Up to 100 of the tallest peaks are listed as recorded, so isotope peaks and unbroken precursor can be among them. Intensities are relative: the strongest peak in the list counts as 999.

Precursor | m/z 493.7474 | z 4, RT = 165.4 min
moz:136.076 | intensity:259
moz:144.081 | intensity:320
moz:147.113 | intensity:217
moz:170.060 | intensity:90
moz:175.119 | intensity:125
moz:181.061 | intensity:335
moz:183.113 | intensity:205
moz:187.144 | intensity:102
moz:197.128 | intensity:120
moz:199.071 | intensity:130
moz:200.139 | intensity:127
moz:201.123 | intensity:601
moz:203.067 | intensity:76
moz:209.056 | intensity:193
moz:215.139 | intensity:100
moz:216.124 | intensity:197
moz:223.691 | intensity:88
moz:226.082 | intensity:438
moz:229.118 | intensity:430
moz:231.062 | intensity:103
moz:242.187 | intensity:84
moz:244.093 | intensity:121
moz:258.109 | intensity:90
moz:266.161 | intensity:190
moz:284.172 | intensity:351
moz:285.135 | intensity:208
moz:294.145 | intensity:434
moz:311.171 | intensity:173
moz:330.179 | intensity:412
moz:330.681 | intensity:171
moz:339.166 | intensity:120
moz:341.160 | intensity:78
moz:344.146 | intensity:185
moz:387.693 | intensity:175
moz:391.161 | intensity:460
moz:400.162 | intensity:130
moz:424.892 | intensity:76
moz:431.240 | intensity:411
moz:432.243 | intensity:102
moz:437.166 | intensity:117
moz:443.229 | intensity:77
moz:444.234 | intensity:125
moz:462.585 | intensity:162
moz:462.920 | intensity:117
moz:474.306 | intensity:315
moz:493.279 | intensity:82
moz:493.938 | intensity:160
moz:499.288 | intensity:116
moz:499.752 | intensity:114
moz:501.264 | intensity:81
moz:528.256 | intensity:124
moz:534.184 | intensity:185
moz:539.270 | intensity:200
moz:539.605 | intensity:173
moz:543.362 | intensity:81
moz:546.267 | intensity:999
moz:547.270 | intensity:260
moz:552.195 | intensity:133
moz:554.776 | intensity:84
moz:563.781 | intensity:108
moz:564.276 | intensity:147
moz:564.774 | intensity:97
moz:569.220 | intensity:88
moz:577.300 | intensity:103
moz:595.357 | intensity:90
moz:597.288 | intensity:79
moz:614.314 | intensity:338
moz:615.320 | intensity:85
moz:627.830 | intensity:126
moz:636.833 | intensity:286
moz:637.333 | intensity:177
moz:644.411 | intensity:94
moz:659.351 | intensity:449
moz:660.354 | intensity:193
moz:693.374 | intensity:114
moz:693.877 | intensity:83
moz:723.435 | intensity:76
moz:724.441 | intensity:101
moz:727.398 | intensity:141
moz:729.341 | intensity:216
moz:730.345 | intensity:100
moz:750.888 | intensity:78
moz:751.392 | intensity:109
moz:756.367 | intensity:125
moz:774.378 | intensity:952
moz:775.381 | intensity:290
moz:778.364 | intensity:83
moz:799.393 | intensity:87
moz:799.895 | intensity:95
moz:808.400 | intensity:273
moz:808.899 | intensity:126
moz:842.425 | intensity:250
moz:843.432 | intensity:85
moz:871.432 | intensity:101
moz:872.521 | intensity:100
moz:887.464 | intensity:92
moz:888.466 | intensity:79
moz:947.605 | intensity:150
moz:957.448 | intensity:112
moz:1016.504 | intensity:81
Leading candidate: ENLDDLKQELDIDFHK (prob. 99%)
Mods: none
Intensity explained: 62%
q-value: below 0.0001
Order not shown by the fragments: E1-N2, K7-Q8
Peak labels: 147.113 [y1] | 201.123 [LD-28 internal] | 203.067 [DD-28 internal] | 216.124 [y3^2+] | 226.082 [b2-18] | 229.118 [LD internal] | 231.062 [DD internal] | 242.187 [LK internal] | 244.093 [b2] | 258.109 [QE internal] | 266.161 [y2-18] | 284.172 [y2] | 285.135 [FH internal] | 330.179 [y5^2+] | 330.681 [y5^2+ M+1] | 339.166 [b3-18] | 344.146 [LDD internal] | 387.693 [y6^2+] | 400.162 [DFH internal] | 424.892 [y10^3+] | 431.240 [y3] | 432.243 [y3 M+1] | 444.234 [y7^2+] | 462.585 [y11^3+] | 462.920 [y11^3+ M+1] | 499.288 [LKQE internal] | 499.752 [y8-18^2+] | 528.256 [y4-18] | 539.270 [y13^3+] | 539.605 [y13^3+ M+1] | 546.267 [y4] | 547.270 [y4 M+1] | 563.781 [y9-18^2+] | 564.276 [y9-17^2+] | 564.774 [y9-17^2+ M+1] | 569.220 [b5-18] | 627.830 [y10-18^2+] | 636.833 [y10^2+] | 637.333 [y10^2+ M+1] | 659.351 [y5] | 660.354 [y5 M+1] | 693.374 [y11^2+] | 693.877 [y11^2+ M+1] | 750.888 [y12^2+] | 751.392 [y12^2+ M+1] | 756.367 [y6-18] | 774.378 [y6] | 775.381 [y6 M+1] | 799.393 [y13-18^2+] | 799.895 [y13-17^2+] | 808.400 [y13^2+] | 808.899 [y13^2+ M+1] | 887.464 [y7] | 888.466 [y7 M+1] | 1016.504 [y8]

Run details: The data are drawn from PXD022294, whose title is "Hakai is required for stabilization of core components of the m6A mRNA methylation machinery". Sample organism: Drosophila melanogaster. Experimental condition: strain: S2R+; material: cells; genotype: control knockdown (lacZ dsRNA). Digestion enzyme: trypsin. MS/MS on Q Exactive Plus, fragmentation by HCD.